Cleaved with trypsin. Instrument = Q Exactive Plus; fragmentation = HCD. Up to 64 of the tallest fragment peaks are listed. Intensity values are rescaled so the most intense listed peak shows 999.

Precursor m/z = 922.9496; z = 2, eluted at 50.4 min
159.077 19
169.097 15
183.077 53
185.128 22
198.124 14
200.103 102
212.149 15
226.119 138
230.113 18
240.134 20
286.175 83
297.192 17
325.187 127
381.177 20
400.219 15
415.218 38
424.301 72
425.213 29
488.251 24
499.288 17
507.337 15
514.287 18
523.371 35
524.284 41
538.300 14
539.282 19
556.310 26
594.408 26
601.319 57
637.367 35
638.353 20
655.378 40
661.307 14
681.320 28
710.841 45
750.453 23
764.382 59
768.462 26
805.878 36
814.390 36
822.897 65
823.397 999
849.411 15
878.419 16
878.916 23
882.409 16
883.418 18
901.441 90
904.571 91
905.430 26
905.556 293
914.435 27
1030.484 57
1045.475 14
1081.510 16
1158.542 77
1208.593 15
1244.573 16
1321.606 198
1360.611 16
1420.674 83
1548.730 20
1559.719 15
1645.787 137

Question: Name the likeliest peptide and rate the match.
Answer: AQPQVYQEHYSVETR(+10), almost certain

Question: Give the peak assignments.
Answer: 823.40 [y13^2] | 1321.61 [y10] | 226.12 [internal QP] | 1645.79 [y13] | 325.19 [internal PQV] | 200.10 [b2] | 901.44 [y7] | 286.18 [y2] | 1420.67 [y11] | 1158.54 [y9] | 764.38 [y6] | 601.32 [y5] | 1030.48 [y8] | 183.08 [b2-NH3] | 710.84 [y11^2] | 524.28 [b5] | 415.22 [y3] | 814.39 [y13-H2O^2] | 425.21 [b4] | 914.44 [precursor-NH3^2] | 488.25 [internal PQVY] | 878.92 [y14-NH3^2] | 185.13 [y1] | 1548.73 [y12] | 514.29 [y4] | 878.42 [y14-H2O^2] | 1081.51 [b9] | 1244.57 [b10] | 1559.72 [b13] | 198.12 [internal QP-CO] | 661.31 [y10^2]

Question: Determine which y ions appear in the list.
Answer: y1, y2, y3, y4, y5, y6, y7, y8, y9, y10, y11, y12 and y13.

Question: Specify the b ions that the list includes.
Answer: b2, b4, b5, b9, b10 and b13.

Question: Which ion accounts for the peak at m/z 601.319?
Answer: That peak, m/z 601.319, is y5: the last 5 residues (SVETR), charge 1+.

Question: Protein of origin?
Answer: Paxillin (Pax, Q9BPQ9), residues 79 to 93 (not unique: other genes encoding it, 1).